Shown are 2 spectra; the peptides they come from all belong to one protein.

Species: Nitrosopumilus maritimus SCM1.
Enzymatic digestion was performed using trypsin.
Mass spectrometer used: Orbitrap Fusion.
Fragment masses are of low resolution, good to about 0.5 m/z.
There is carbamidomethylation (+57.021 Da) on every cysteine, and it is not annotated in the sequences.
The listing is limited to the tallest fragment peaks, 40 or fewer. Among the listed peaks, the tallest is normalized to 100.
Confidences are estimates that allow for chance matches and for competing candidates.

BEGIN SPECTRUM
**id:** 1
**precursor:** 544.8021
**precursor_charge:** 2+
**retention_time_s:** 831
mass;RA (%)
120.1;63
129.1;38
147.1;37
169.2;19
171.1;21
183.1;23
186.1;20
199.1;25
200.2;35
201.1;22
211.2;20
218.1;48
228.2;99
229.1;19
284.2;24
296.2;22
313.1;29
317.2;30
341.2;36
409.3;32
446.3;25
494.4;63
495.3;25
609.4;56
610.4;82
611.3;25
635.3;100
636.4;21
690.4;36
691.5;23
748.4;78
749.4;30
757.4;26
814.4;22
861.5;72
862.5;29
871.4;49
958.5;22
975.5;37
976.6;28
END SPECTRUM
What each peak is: y(1) 147.1, y(2) 218.1, y(6) 635.3, y(7) 748.4, y(8) 861.5, y(9) 975.5, b(2) 228.2, b(3) 341.2, b(8) 871.4, y(1)-H2O 129.1, y(9)-NH3 958.5, b(2)-NH3 211.2, a(2) 200.2, a(3) 313.1, y(6) isotope 636.4, y(7) isotope 749.4, y(8) isotope 862.5, y(9) isotope 976.6
Peptide call: INLINSESAK [secure]

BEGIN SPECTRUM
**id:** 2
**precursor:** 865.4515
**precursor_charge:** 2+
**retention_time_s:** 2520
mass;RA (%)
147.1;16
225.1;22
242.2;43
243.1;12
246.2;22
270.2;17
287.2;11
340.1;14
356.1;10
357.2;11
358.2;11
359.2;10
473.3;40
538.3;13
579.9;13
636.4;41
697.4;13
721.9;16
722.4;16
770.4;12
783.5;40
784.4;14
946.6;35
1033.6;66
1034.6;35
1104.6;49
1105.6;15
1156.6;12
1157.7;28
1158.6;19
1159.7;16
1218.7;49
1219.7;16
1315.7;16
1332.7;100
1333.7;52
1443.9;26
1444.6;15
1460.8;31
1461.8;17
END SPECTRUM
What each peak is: y(1) 147.1, y(2) 246.2, y(4) 473.3, y(5) 636.4, y(6) 783.5, y(7) 946.6, y(8) 1033.6, y(9) 1104.6, y(10) 1218.7, y(11) 1332.7, y(12) 1460.8, b(3) 270.2, b(7) 697.4, b(8) 784.4, y(11)-NH3 1315.7, y(12)-H2O++ 721.9, a(3) 242.2, y(8) isotope 1034.6, y(9) isotope 1105.6, y(10) isotope 1219.7, y(11) isotope 1333.7, y(12) isotope 1461.8
Peptide call: GVIQNNASYFYNLVK [secure]

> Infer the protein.
PfkB domain protein (Nmar_0922, A9A2A7).

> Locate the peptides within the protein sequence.
INLINSESAK (62-71), GVIQNNASYFYNLVK (271-285).

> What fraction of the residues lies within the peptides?
9% of the sequence (25 out of 289 residues).